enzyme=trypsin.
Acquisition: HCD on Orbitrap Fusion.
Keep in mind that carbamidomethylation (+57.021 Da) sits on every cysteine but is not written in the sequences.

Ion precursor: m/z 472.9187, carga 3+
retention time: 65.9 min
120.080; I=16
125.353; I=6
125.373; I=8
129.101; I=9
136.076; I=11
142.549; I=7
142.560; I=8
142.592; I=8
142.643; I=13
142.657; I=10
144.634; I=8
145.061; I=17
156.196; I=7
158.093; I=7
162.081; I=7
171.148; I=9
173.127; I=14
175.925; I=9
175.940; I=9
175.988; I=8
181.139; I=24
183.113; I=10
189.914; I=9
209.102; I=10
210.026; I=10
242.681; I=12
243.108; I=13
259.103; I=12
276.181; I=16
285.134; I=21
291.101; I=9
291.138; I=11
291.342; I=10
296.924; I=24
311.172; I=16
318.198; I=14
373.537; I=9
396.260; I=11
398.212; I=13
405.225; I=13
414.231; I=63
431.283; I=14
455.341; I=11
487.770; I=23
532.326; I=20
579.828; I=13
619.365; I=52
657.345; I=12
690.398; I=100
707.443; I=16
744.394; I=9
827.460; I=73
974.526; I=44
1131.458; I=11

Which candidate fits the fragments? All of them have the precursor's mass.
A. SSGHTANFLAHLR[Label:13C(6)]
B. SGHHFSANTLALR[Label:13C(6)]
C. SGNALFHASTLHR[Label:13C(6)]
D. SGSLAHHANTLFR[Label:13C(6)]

Choice C, SGNALFHASTLHR[Label:13C(6)]. Matched ions (b and y): 2 for A, 2 for B, 13 for C and 2 for D.

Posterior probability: 99%
Ion assignments:
m/z 120.080: imm F
m/z 145.061: b2
m/z 181.139: y1
m/z 209.102: HA internal
m/z 243.108: GNA internal
m/z 259.103: b3
m/z 285.134: FH internal
m/z 318.198: y2
m/z 405.225: y7-H2O++
m/z 414.231: y7++
m/z 431.283: y3
m/z 487.770: y8++
m/z 532.326: y4
m/z 579.828: y10++
m/z 619.365: y5
m/z 690.398: y6
m/z 827.460: y7
m/z 974.526: y8